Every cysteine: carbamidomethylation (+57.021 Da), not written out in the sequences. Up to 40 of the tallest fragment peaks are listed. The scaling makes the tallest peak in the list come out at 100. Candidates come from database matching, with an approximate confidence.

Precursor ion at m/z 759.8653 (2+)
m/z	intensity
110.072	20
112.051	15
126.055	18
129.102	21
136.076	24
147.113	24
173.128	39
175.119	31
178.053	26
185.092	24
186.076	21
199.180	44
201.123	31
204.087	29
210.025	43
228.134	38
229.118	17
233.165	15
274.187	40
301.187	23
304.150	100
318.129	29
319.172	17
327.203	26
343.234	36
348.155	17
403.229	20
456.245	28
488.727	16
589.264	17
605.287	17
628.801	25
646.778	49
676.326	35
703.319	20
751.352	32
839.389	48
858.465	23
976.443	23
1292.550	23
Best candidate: LIDSNHYASDEVR, probability 99%
Chemical formula: C64H99N19O24
Monoisotopic mass: 1517.7110 Da
Precursor error: +3.3 ppm
Share of listed intensity explained: 44%
Cleavages seen: 10 of 12
Source protein: Spectrin alpha chain (PLOB_00023024, A0ABN8NM60)
Residues the ladder does not order: S4-N5, S9-D10
Fragment matches:
- H immonium, 110.07
- Y immonium, 136.08
- y(1), 175.12
- a(2), 199.18
- ID-CO internal, 201.12
- ID internal, 229.12
- y(2), 274.19
- y(3), 403.23
- y(8) 2+, 488.73
- y(10) 2+, 589.26
- y(5), 605.29
- y(11) 2+, 646.78
- y(6), 676.33
- y(12) 2+, 703.32
- p-NH3 2+, 751.35
- y(7), 839.39
- y(8), 976.44
- y(11), 1292.55

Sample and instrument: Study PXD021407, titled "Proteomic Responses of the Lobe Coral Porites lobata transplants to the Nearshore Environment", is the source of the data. The sample is from Porites lobata. Recorded for this sample: material: coral fragment; extract: host S9 post-mitochondrial protein fraction, tryptic digest. Digestion was done with trypsin. The fragmentation method was HCD, and the measurements were made on Q Exactive.